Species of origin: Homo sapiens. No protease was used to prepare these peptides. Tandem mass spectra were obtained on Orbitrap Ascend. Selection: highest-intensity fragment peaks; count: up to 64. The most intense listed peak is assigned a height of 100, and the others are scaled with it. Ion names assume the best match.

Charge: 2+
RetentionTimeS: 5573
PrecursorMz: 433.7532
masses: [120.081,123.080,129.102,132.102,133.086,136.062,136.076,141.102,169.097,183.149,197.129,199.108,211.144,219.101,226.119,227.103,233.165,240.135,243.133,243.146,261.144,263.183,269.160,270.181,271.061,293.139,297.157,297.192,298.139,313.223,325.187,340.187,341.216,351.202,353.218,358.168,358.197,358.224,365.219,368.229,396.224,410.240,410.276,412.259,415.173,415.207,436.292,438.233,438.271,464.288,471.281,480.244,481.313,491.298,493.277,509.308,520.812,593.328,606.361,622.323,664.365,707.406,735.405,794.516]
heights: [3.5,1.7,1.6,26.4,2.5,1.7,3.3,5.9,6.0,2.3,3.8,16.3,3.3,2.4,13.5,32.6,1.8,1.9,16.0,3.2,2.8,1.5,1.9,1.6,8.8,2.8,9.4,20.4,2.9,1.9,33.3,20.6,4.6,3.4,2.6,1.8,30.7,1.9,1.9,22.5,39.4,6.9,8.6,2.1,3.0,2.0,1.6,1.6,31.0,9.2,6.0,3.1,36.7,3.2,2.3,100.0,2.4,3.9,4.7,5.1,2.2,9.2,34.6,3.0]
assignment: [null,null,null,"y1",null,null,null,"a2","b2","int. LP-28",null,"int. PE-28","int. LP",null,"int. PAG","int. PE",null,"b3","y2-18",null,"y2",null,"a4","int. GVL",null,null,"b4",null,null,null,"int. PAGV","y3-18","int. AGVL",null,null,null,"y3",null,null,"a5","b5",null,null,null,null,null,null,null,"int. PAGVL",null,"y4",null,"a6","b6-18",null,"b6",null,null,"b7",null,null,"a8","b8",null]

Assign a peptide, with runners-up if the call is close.
  APAGVLPEL | 0.99

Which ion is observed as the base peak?
m/z: 509.308 | Ion: b6 | Description: the first 6 residues (APAGVL), charge 1+